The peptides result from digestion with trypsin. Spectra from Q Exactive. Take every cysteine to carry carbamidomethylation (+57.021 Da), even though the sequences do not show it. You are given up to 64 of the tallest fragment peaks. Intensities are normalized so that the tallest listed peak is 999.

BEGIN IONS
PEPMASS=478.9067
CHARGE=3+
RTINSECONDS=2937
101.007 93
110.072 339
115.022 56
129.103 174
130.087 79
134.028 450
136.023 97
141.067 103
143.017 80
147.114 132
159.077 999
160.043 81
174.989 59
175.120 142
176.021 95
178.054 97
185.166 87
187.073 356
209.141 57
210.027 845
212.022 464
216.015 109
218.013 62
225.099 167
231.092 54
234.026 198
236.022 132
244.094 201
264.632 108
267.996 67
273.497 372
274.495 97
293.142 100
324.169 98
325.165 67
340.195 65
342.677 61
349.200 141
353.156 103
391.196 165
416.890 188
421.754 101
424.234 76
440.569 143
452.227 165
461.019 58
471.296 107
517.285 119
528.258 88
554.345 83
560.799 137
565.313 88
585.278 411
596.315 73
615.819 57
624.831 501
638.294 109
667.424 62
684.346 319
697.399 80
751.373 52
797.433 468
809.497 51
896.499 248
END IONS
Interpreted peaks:
y1	175.12
y3	391.20
y4	528.26
y4^2	264.63
y5	585.28
y5^2	293.14
y6	684.35
y6^2	342.68
y7	797.43
y8	896.50
y9^2	517.29
y10^2	560.80
y11^2	596.32
y12^2	624.83
y12^3	416.89
y13^3	440.57
b2	187.07
b3	244.09
b7	638.29
b8	751.37
y12-18^2	615.82
a2	159.08
internal SH	225.10
internal SHV	324.17
internal GASH	353.16
imm(H)	110.07
Proposed sequence: DAGASHVIVGHSER
Certainty: secure, 99%
Modifications: none; Molecular formula: C59H95N21O21; Monoisotopic mass: 1433.7011 Da; Intensity explained: 52%; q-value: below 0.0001; Precursor neutral mass: 1433.698 Da; Stretches of unproven order: S12-E13